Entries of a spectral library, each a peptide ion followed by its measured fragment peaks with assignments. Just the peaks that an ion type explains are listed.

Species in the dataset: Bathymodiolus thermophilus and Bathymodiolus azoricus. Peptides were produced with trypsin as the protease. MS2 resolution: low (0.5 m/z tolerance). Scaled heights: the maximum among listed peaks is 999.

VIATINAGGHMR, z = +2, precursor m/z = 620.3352
185.11 ... 62 = a2
306.26 ... 63 = y2
385.35 ... 175 = b4
428.48 ... 69 = y8++
443.35 ... 62 = y3
478.84 ... 386 = y9++
480.43 ... 216 = b5-H2O
498.40 ... 72 = b5
500.31 ... 96 = y4
514.38 ... 999 = y10++
557.26 ... 401 = y5
558.30 ... 136 = y5 iso1
570.79 ... 264 = y11++
595.53 ... 60 = b6-NH3
611.15 ... 779 = prec-H2O++
628.45 ... 229 = y6
629.35 ... 97 = y6 iso1
742.42 ... 901 = y7
743.49 ... 255 = y7 iso1
855.51 ... 203 = y8
934.45 ... 64 = b10
956.50 ... 115 = y9
957.52 ... 86 = y9 iso1
1010.56 ... 96 = y10-NH3
1027.58 ... 450 = y10
1028.52 ... 186 = y10 iso1
Estimated confidence: very high, 99%

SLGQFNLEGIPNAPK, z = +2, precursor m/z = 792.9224
244.28 ... 25 = y2
509.34 ... 32 = y5-NH3
515.34 ... 25 = b5-H2O
526.31 ... 999 = y5
527.30 ... 166 = y5 iso1
630.39 ... 46 = b6-NH3
692.91 ... 45 = y13++
696.42 ... 223 = y7
697.54 ... 47 = y7 iso1
742.44 ... 44 = b7-H2O
743.41 ... 71 = b7-NH3
744.36 ... 17 = b7-NH3 iso1
760.42 ... 43 = b7
761.44 ... 22 = b7 iso1
784.03 ... 21 = prec-H2O++
825.46 ... 164 = y8
826.42 ... 80 = y8 iso1
871.51 ... 32 = b8-H2O
872.50 ... 49 = b8-NH3
889.51 ... 42 = b8
938.56 ... 39 = y9
1041.58 ... 147 = b10-H2O
1042.50 ... 259 = b10-NH3
1043.60 ... 66 = b10-NH3 iso1
1052.57 ... 156 = y10
1053.59 ... 41 = y10 iso1
1059.54 ... 341 = b10
1060.60 ... 165 = b10 iso1
1199.63 ... 68 = y11
1200.70 ... 55 = y11 iso1
1270.58 ... 22 = b12
1271.74 ... 22 = b12 iso1
1324.75 ... 32 = b13-NH3
1341.69 ... 73 = b13
1342.65 ... 54 = b13 iso1
1384.81 ... 26 = y13
Estimated confidence: very high, 99%

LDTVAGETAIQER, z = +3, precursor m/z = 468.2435
229.16 ... 232 = b2
304.25 ... 201 = y2
359.47 ... 294 = y6++
420.94 ... 974 = b9-H2O++
429.70 ... 435 = b9++
432.29 ... 541 = y3
433.41 ... 165 = y3 iso1
486.33 ... 321 = b10++
487.90 ... 115 = y9++
545.30 ... 999 = y4
546.36 ... 332 = y4 iso1
578.94 ... 791 = y11-H2O++
616.37 ... 179 = y5
787.39 ... 96 = b8
858.52 ... 214 = b9
859.53 ... 110 = b9 iso1
Estimated confidence: very high, 99%